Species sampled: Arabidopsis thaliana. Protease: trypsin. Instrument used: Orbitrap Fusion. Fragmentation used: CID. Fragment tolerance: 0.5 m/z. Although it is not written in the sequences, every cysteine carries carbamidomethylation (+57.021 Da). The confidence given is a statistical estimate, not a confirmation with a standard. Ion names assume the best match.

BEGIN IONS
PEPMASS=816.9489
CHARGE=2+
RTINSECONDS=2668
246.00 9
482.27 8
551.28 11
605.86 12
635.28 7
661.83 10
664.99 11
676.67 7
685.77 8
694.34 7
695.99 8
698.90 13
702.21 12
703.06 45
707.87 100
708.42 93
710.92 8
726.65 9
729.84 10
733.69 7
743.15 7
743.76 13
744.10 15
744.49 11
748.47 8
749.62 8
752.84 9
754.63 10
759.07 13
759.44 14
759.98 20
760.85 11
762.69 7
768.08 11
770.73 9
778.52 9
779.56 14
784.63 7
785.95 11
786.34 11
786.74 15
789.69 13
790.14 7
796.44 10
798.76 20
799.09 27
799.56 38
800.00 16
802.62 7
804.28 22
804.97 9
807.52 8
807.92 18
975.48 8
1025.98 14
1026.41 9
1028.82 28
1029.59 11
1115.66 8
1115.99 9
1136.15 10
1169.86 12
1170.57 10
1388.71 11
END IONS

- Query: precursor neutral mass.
  1631.883 Da [(m/z − 1.00728) × 2].

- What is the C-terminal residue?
  Lysine, written K.

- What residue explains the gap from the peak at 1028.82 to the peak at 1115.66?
  The distance between the peaks is 86.84, which fits the residue mass of serine (S), 87.03.

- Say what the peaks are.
  246.00 (y2); 1028.82 (y9); 1115.66 (y10); 707.87 (y13^2); 702.21 (b7); 694.34 (b13^2); 743.76 (y14^2 or b14^2); 807.92 (prec-18^2)

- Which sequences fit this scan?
  FAPTTSPLSIEKDVK - firm

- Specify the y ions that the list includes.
  y2, y9, y10 and y13.